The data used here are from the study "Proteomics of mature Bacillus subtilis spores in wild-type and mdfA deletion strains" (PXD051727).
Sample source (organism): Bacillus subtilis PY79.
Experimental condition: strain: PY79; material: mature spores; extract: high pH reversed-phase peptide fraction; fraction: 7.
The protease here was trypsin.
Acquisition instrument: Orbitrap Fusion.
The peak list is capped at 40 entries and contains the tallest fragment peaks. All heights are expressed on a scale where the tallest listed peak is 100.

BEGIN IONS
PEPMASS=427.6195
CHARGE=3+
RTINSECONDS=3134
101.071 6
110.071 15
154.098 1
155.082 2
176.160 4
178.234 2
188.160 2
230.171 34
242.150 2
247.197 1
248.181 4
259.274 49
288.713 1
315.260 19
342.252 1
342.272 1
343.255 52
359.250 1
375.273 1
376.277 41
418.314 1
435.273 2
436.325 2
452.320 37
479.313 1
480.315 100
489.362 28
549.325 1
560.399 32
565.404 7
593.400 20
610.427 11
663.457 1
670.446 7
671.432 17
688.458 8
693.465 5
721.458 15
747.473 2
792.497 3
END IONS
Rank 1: (tmt)-IHLQALK(tmt) [99%]
Modified residues: a TMT 6/10/11-plex tag on the N-terminus and a TMT 6/10/11-plex tag on K7; Elemental formula: C54[13C]8H107N13[15N]2O13; Theoretical neutral mass: 1279.8382 Da; Mass error: -1.2 ppm; Intensity explained: 83%; Bonds covered: 6 of 6; Source protein: Probable 3-hydroxyacyl-CoA dehydrogenase (fadN, O32178); Protein's organism: Bacillus subtilis; Precursor neutral mass: 1279.837 Da; Stretches of unproven order: none
What each peak is:
- 101.071: immonium Q
- 110.071: immonium H
- 230.171: whole tag
- 242.150: internal LQ
- 315.260: a1
- 343.255: b1
- 359.250: y1-NH3
- 376.277: y1
- 452.320: a2
- 480.315: b2
- 489.362: y2
- 560.399: y3
- 565.404: a3
- 593.400: b3
- 670.446: y4-H2O
- 671.432: y4-NH3
- 688.458: y4
- 693.465: a4
- 721.458: b4
- 792.497: b5